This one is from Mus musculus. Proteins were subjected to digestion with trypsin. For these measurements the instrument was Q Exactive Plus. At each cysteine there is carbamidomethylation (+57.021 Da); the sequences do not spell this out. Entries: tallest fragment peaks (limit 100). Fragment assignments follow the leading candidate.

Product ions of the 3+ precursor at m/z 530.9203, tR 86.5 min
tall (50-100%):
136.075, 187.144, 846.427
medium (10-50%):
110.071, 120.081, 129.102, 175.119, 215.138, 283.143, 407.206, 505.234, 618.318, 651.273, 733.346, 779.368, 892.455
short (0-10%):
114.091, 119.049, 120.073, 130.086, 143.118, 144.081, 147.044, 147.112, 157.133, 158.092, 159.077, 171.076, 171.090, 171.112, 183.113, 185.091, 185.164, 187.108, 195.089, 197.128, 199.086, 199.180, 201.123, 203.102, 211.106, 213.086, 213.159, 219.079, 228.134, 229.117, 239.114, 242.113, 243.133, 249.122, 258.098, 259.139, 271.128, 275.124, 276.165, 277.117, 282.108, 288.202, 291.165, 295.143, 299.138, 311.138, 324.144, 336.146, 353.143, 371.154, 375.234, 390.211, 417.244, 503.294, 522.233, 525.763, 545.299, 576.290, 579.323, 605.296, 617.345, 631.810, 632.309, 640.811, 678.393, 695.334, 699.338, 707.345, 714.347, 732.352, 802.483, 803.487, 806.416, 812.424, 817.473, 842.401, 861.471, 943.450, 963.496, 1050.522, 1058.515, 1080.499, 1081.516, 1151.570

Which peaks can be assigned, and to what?
m/z 175.119: y1 +R
m/z 276.165: y2 +T
m/z 407.206: y3 +M
m/z 522.233: y4 +D
m/z 651.273: y5 +E
m/z 779.368: y6 +K
m/z 892.455: y7 +L
m/z 963.496: y8 +A
m/z 1050.522: y9 +S
m/z 525.763: y9++
m/z 1151.570: y10 +T
m/z 576.290: y10++
m/z 640.811: y11++ +E
m/z 714.347: y12++ +F
m/z 311.138: b2 +YF
m/z 158.092: y1-NH3
m/z 259.139: y2-NH3
m/z 631.810: y11-H2O++
m/z 283.143: a2
m/z 120.081: Imm-F
m/z 136.075: Imm-Y
m/z 632.309: y11-H2O++ iso1

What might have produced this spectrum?
YFETSALKEDMTR, 0.99
Looks chimeric with: TLLDIDNTR, charge 2, m/z 530.79; its peaks: b2 215.138, y3 390.211, y4 505.234, y5 618.318, y6 733.346, y7 846.427